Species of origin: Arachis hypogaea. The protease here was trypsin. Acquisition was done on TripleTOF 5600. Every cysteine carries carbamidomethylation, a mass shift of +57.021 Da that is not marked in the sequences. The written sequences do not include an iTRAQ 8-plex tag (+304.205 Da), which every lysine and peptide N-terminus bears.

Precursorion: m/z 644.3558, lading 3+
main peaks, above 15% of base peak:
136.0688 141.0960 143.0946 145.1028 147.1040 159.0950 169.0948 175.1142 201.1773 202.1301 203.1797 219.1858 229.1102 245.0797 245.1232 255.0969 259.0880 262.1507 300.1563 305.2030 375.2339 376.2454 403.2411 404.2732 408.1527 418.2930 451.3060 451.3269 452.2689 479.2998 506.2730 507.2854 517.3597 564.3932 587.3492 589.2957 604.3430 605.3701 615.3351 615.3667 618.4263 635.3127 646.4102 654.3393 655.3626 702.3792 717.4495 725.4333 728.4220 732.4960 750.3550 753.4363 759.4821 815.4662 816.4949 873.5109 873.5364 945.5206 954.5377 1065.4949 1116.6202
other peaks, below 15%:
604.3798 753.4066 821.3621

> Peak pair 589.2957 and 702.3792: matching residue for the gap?
Delta = 113.0835; match: leucine or isoleucine (L/I) (residue mass 113.0841).

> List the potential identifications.
IVELNNEIIGEIDR
ID confidence: very high

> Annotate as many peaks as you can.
{"300.1563": "internal-IGE", "418.2930": "b_1", "517.3597": "b_2", "589.2957": "y_5", "646.4102": "b_3", "702.3792": "y_6", "759.4821": "b_4", "815.4662": "y_7", "873.5364": "b_5", "1116.6202": "b_7"}

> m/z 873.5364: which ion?
For m/z 873.5364, the assignment is b_5: the first 5 residues (IVELN), charge 1+.

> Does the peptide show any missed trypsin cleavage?
No missed sites.

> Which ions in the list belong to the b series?
b1, b2, b3, b4, b5 and b7.